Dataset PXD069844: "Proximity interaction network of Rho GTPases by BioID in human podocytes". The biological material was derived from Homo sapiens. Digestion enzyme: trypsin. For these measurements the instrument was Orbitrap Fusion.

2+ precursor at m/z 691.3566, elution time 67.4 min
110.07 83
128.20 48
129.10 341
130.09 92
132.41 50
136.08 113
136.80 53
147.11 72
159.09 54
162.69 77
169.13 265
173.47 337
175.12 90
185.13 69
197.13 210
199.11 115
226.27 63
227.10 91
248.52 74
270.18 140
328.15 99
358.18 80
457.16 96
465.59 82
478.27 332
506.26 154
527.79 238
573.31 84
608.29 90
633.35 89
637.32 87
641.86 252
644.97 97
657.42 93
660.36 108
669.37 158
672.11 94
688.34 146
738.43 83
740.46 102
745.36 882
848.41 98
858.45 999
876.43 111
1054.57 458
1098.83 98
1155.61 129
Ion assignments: 169.13 (int. PV-CO) | 175.12 (y1) | 197.13 (int. PV) | 199.11 (a2) | 227.10 (b2) | 270.18 (int. VLG) | 328.15 (b3) | 506.26 (b5-H2O) | 527.79 (y12²⁺) | 573.31 (y7) | 688.34 (y8) | 745.36 (y9) | 848.41 (b9-H2O) | 858.45 (y10) | 1054.57 (y12) | 1155.61 (y13)
Candidate: EPTPVLGS(+27.99)GAAAAGR - probable, 90%
Modified residues: formylation on S8
Chemical formula: C58H96N18O21
Monoisotopic mass: 1380.6997 Da
Intensity explained: 54%
Bonds covered: 7 of 14
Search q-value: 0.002
Protein match: Lamina-associated polypeptide 2, isoform alpha (TMPO, P42166)
Protein's organism: Homo sapiens
Precursor neutral mass: 1380.699 Da
Residues the ladder does not order: E1-P2, P4-V5, G9-G14